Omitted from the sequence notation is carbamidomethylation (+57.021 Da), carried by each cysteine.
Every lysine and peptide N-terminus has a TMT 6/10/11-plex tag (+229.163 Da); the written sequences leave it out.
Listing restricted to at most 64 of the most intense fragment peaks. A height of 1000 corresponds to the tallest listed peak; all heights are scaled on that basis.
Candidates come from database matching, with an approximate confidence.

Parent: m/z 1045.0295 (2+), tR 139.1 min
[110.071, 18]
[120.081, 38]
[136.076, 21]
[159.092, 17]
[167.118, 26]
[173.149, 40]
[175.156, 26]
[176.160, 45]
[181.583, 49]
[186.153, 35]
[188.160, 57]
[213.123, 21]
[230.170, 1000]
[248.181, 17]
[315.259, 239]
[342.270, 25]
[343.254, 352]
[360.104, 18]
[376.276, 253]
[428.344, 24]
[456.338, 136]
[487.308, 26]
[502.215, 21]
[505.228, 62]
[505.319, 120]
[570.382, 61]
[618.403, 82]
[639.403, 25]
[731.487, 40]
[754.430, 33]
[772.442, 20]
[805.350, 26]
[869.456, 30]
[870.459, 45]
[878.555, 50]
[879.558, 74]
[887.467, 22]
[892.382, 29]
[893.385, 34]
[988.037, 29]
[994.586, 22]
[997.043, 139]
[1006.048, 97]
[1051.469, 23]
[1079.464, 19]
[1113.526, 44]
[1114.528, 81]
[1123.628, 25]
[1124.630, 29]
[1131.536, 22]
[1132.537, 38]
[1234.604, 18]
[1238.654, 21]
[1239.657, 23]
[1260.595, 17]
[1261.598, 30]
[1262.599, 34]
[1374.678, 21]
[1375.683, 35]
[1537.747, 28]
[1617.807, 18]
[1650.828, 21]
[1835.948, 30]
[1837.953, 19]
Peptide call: IINS(ph)DDEDFLLEK (near certain)
Elemental formula: C84[13C]8H148N17[15N]2O33P | Calculated monoisotopic mass: 2088.0434 Da | Error: +0.5 ppm | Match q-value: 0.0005 | Protein: Glycosylphosphatidylinositol anchor attachment 1 protein, putative (PF3D7_1369000, C0H5L4) | Position in protein: 555-567 | Order not fixed by the main ion series: S4-D8
Fragment matches:
mz,ion
230.170,tag ion
343.254,b1
376.276,y1
315.259,a1
456.338,b2
505.319,y2
618.403,y3
505.228,int. EDFL
570.382,b3
878.555,y5
1113.526,b8-98
731.487,y4
120.081,Imm-F
754.430,b5-98
869.456,b6-98
487.308,y2-18
639.403,b4-98
428.344,a2
360.104,int. DDE
1260.595,b9-98

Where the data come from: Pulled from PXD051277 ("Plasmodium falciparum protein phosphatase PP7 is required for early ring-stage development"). The sample was taken from Plasmodium falciparum 3D7. Digestion was done with trypsin. Instrument = Orbitrap Eclipse; fragmentation = HCD.